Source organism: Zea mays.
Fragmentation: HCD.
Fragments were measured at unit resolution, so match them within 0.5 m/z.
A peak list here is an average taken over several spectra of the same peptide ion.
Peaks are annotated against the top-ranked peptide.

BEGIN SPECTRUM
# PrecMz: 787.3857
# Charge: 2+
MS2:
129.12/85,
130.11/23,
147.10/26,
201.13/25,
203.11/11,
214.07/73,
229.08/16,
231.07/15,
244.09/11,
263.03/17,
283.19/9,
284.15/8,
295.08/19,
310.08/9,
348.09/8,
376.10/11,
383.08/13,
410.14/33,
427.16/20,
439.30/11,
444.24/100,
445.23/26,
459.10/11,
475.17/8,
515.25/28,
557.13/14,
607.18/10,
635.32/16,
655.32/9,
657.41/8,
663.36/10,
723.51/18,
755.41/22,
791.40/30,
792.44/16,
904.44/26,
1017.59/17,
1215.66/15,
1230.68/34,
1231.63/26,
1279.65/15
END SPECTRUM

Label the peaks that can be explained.
147.10: y1
444.24: y4
515.25: y5
791.40: y7
904.44: y8
1017.59: y9
1279.65: y11
295.08: b2
410.14: b3
557.13: b4
129.12: y1-H2O
427.16: y4-NH3
445.23: y4 isotope
792.44: y7 isotope

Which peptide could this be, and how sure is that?
FM(ox)DM(ox)LLEFAPLSK
Est. probability: 99%

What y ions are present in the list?
y1, y4, y5, y7, y8, y9 and y11.

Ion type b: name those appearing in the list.
b2, b3 and b4.

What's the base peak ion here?
The ion at m/z 444.24 is y4, corresponding to the last 4 residues (PLSK), charge 1+.

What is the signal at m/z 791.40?
The peak at m/z 791.40 is y7: the last 7 residues (EFAPLSK), charge 1+.